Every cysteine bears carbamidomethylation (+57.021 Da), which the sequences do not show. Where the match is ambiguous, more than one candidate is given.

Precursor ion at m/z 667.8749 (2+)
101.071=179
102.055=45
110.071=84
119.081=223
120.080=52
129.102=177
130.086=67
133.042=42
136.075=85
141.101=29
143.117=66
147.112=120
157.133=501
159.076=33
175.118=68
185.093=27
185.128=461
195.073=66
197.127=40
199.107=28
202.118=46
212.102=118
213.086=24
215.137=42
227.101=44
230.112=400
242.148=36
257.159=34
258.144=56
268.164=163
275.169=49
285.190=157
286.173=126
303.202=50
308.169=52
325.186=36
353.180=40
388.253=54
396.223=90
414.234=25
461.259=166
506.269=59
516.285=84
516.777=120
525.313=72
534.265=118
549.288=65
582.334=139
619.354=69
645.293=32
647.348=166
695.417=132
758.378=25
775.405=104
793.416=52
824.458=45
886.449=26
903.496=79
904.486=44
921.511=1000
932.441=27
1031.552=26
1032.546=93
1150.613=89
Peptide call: ALTQPELGHLQK (almost certain)
PTMs: none
Molecular formula: C59H99N17O18
Monoisotopic mass: 1333.7354 Da
Precursor mass error: -0.1 ppm
Explained intensity: 79%
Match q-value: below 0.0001
Source protein: Large ribosomal subunit protein uL3c (rpl3, A0T0H8)
Protein's organism: Phaeodactylum tricornutum
Measured neutral mass: 1333.735 Da
Fragment ions: 101.071 [imm(Q)] | 102.055 [imm(E)] | 110.071 [imm(H)] | 129.102 [y1-H2O] | 130.086 [y1-NH3] | 147.112 [y1] | 157.133 [a2] | 185.128 [b2] | 197.127 [int LT-H2O] | 199.107 [int PE-CO] | 202.118 [int TQ-CO] | 212.102 [int TQ-H2O] | 215.137 [int LT] | 227.101 [int PE] | 230.112 [int TQ] | 242.148 [int LQ] | 257.159 [y2-H2O] | 258.144 [y2-NH3] | 268.164 [b3-H2O] | 275.169 [y2] | 286.173 [b3] | 308.169 [int LGH] | 388.253 [y3] | 396.223 [b4-H2O] | 414.234 [b4] | 461.259 [y8++] | 516.285 [y9-H2O++] | 516.777 [y9-NH3++] | 525.313 [y4] | 534.265 [int PELGH] | 582.334 [y5] | 647.348 [int PELGHL] | 695.417 [y6] | 824.458 [y7] | 903.496 [y8-H2O] | 904.486 [y8-NH3] | 921.511 [y8] | 1031.552 [y9-H2O] | 1032.546 [y9-NH3] | 1150.613 [y10]

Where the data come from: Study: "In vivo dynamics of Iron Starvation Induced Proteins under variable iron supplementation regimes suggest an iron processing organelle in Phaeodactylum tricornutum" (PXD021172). Sample origin: Phaeodactylum tricornutum. Conditions of this sample: material: cells. Digestion enzyme: trypsin. Acquired on Q Exactive Plus.